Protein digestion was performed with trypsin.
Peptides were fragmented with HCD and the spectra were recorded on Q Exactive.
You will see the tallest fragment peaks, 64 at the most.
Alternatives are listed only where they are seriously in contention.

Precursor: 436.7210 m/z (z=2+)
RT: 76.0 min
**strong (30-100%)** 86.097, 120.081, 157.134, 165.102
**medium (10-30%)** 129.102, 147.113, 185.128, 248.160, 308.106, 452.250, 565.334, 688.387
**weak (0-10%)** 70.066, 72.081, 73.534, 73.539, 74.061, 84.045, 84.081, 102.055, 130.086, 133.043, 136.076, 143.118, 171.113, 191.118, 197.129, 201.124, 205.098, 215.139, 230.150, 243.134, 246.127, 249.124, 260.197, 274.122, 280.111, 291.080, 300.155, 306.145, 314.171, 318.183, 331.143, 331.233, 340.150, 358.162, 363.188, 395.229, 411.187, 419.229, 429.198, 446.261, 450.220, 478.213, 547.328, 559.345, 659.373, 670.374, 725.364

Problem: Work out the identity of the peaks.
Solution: 147.113 y1; 248.160 y2; 395.229 y3; 452.250 y4; 565.334 y5; 725.364 y6; 363.188 y6++; 308.106 b2; 478.213 b4; 129.102 y1-H2O; 130.086 y1-NH3; 230.150 y2-H2O; 547.328 y5-H2O; 280.111 a2; 450.220 a4; 143.118 internal-IG-CO; 171.113 internal-IG; 205.098 internal-GF; 246.127 internal-C(+57.02)I-CO; 249.124 internal-FT; 274.122 internal-C(+57.02)I; 306.145 internal-GFT; 318.183 internal-IGF; 331.143 internal-C(+57.02)IG; 419.229 internal-IGFT; 74.061 imm. T; 84.081 imm. K-NH3; 86.097 imm. L/I; 120.081 imm. F; 133.043 imm. C(cam)

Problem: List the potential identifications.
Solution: FC(+57.02)IGFTK, 0.99

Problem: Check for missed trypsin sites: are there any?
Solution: It has none.

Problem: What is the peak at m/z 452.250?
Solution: Ion y4 is the peak at m/z 452.250: the last 4 residues (GFTK), charge 1+.

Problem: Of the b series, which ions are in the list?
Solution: b2 and b4.

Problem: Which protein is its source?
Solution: Small ribosomal subunit protein eS1 (v1g242621, A7S3J7), residues 137 to 143.